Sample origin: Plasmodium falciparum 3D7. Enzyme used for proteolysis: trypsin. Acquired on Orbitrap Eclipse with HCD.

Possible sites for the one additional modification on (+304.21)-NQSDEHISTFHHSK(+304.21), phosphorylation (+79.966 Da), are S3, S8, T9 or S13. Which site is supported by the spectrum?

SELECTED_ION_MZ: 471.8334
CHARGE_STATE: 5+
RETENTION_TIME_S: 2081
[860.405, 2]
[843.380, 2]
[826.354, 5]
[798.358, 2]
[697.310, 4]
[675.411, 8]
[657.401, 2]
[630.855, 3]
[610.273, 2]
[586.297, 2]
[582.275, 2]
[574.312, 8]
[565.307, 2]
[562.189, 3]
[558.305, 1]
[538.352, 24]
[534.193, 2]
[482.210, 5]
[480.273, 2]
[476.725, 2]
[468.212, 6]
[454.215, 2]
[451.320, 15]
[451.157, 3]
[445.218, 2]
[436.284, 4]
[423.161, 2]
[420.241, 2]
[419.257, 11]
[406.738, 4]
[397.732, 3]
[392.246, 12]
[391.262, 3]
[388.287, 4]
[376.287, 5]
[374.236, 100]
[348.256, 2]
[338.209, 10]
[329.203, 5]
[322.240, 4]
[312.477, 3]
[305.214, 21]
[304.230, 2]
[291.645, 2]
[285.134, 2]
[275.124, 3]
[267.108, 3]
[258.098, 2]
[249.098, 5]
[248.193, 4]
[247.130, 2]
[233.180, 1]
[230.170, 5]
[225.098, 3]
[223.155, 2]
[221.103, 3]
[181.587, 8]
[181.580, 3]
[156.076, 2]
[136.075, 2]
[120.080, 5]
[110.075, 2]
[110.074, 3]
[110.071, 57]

Site: S3. Peptide: (+304.21)-NQS(+79.97)DEHISTFHHSK(+304.21). When tested against y7^2 at 574.312 and y8^2 at 630.855, the placement at S3 holds and the placement at S8 does not. Ion evidence (y7^2 at 574.312 and y8^2 at 630.855) fits S3, not T9. For y3^2 at 338.209, y2 at 538.352 and y3 at 675.411, S3 gives a match and placement on S13 gives none.

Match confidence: probable
Peak assignments: imm. H = 110.071; imm. F = 120.080; whole tag = 305.214; y3-H2O^2 = 329.203; y3^2 = 338.209; a1 = 391.262; y4-H2O^2 = 397.732; y4^2 = 406.738; b1 = 419.257; y1 = 451.320; y5^2 = 480.273; y2 = 538.352; y7-H2O^2 = 565.307; y7^2 = 574.312; y8^2 = 630.855; y3-H2O = 657.401; y3 = 675.411; b5-H3PO4 = 860.405